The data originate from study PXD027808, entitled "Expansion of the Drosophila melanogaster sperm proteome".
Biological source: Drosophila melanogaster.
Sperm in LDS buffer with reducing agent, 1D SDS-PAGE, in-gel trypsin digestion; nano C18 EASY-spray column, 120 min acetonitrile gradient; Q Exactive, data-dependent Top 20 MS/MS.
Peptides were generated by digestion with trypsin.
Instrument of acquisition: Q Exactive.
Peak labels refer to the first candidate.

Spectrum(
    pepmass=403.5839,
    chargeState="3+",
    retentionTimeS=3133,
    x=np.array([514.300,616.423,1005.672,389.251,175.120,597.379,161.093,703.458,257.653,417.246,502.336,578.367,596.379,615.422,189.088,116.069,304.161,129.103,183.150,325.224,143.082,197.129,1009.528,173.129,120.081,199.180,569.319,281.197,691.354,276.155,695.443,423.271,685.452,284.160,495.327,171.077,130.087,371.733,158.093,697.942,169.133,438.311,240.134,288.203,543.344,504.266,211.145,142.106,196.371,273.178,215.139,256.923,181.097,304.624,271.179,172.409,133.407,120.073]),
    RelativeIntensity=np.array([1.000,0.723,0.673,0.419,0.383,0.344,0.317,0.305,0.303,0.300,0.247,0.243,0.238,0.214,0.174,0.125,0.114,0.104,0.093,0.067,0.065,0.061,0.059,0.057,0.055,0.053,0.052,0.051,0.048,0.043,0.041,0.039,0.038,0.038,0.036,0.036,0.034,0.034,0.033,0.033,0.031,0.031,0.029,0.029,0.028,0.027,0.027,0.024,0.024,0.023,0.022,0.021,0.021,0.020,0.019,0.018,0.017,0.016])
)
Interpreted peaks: 175.120 is y1 +R, 304.161 is y2 +E, 417.246 is y3 +L, 514.300 is y4 +P, 257.653 is y4 2+, 325.224 is b3 +KPV, 438.311 is b4 +I, 495.327 is b5 +G, 596.379 is b6 +T, 695.443 is b7 +V, 158.093 is y1-NH3, 211.145 is b4-NH3 2+, 578.367 is b6-H2O
Rank 1: KPVIGTVPLER 99%
Elemental formula: C55H97N15O15 | Monoisotopic mass: 1207.7289 Da | Precursor error: +0.8 ppm | Intensity explained: 36% | Backbone bonds with an ion: 8 of 10 | From protein: AT14039p (Pykl4, Q9VVH0) | Organism: Drosophila melanogaster | Neutral mass: 1207.730 Da | Stretches of unproven order: K1-V3